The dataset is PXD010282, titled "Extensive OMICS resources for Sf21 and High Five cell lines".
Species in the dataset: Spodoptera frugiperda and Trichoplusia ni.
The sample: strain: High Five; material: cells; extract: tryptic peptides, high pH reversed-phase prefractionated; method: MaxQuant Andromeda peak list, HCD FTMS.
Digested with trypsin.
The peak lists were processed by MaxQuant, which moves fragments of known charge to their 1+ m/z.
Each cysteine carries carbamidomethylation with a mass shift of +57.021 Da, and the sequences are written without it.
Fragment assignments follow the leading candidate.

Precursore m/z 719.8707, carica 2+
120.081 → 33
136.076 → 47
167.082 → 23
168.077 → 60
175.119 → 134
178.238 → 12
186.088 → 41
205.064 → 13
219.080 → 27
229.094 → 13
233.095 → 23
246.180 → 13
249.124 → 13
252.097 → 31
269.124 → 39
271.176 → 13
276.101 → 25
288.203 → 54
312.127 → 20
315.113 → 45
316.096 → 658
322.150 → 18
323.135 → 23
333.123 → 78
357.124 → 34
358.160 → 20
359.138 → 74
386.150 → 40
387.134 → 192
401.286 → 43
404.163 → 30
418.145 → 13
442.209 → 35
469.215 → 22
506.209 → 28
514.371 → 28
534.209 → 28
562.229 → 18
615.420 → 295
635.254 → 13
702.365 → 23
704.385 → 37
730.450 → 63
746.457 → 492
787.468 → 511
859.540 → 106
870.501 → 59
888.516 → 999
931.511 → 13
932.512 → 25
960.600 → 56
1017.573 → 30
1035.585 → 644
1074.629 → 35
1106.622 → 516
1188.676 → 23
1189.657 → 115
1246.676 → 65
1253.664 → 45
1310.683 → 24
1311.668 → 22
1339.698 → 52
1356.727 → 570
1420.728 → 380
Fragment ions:
y1 +R	175.119
y2 +I	288.203
y3 +L	401.286
y4 +L	514.371
y5 +T	615.420
y6 +D	730.450
y7 +G	787.468
y8 +T	888.516
y9 +F	1035.585
y10 +A	1106.622
y11 +M[Oxidation]	1253.664
y12 +G	1310.683
b2 +QG	186.088
b3 +M[Oxidation]	333.123
b4 +A	404.163
y2-17	271.176
y8-18	870.501
y9-18	1017.573
y11-64	1189.657
y12-64	1246.676
b2-18	168.077
b3-64	269.124
b3-18	315.113
b3-17	316.096
b4-18	386.150
b4-17	387.134
b6-17	635.254
int GM[Oxidation]	205.064
int M[Oxidation]A	219.080
int FT	249.124
int GM[Oxidation]A	276.101
Imm-F	120.081
Proposed sequence: QGM[Oxidation]AFTGDTLLIR (confidence 99%)
Mods: oxidation on M3 | Calculated mass: 1437.7286 Da | Error: -1.2 ppm | Cleavages seen: 12 of 12 | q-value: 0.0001 | Source protein: Persulfide dioxygenase ETHE1, mitochondrial (LOC113495810, A0A7E5VQF9) | Species: Trichoplusia ni | Measured neutral mass: 1437.727 Da | Stretches of unproven order: none